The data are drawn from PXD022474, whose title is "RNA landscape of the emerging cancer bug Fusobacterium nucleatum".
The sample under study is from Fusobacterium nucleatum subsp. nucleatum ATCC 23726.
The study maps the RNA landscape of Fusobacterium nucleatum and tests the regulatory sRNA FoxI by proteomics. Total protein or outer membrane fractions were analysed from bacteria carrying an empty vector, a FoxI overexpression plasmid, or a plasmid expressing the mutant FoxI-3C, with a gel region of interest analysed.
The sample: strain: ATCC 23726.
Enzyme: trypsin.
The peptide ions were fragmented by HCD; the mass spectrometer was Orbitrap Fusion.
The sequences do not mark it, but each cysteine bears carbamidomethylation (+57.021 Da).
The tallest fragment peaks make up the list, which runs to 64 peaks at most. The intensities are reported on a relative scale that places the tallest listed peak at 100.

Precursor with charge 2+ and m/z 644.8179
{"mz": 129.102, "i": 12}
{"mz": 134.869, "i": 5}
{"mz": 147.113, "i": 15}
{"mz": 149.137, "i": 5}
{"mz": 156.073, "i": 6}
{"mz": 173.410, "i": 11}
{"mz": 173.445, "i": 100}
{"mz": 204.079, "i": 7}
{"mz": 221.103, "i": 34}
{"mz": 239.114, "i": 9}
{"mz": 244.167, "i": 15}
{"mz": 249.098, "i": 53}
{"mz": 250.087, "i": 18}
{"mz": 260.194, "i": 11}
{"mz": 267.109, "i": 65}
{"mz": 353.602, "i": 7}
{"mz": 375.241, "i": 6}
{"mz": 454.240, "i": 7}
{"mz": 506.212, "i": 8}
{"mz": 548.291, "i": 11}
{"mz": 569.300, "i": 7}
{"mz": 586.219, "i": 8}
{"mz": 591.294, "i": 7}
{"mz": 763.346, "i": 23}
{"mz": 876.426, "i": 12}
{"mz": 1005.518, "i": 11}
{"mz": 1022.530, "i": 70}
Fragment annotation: 147.113 -> y1 | 260.194 -> y2 | 569.300 -> y5 | 1022.530 -> y9 | 267.109 -> b2 | 129.102 -> y1-H2O | 454.240 -> y8-H2O²⁺ | 249.098 -> b2-H2O | 239.114 -> a2
Call: EHPEINHGDIK (90%)
PTMs: none
Elemental formula: C55H85N17O19
Monoisotopic mass: 1287.6208 Da
Intensity explained: 46%
Backbone bonds with an ion: 4 of 10
Protein's organism: Fusobacterium nucleatum